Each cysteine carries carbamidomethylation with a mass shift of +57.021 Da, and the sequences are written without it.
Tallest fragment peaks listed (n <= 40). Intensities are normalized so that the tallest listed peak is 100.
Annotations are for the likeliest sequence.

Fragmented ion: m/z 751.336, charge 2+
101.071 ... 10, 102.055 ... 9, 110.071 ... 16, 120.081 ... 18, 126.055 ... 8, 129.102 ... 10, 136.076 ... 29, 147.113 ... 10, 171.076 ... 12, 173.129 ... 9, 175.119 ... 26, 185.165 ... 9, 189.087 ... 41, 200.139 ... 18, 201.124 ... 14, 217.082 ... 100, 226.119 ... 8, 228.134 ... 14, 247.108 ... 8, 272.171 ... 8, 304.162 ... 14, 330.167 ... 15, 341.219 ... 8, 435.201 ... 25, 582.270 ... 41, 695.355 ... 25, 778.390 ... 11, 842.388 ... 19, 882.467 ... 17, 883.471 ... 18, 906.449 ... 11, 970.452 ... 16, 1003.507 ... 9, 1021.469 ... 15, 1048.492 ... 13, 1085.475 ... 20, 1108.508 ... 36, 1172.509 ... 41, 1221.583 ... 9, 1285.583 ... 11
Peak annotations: 175.119 is y1 +R; 304.162 is y2 +E; 435.201 is y3 +M; 582.270 is y4 +F; 695.355 is y5 +I; 842.388 is y6 +M[+15.9949]; 970.452 is y7 +Q; 1085.475 is y8 +D; 1172.509 is y9 +S; 1285.583 is y10 +L; 217.082 is b2 +SE; 330.167 is b3 +L; 778.390 is y6-64; 906.449 is y7-64; 1108.508 is y9-64; 189.087 is a2; 173.129 is internal LS-28; 201.124 is internal LS; 101.071 is imm Q; 102.055 is imm E; 120.081 is imm F
Candidates, best first:
1. SELSDQM[+15.9949]IFMER | 0.99
Mods: oxidation on M7
Molecular formula: C62H100N16O23S2
Calculated monoisotopic mass: 1500.6589 Da
Explained intensity: 68%
Bond coverage: 10 of 11
Observed mass: 1500.657 Da
Order not shown by the fragments: S1-E2

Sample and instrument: Source species: Homo sapiens. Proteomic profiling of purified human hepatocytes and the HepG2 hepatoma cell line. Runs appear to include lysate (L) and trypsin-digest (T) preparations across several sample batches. Recorded for this sample: method: Q Exactive, LC-MS/MS. Fragmentation method: HCD.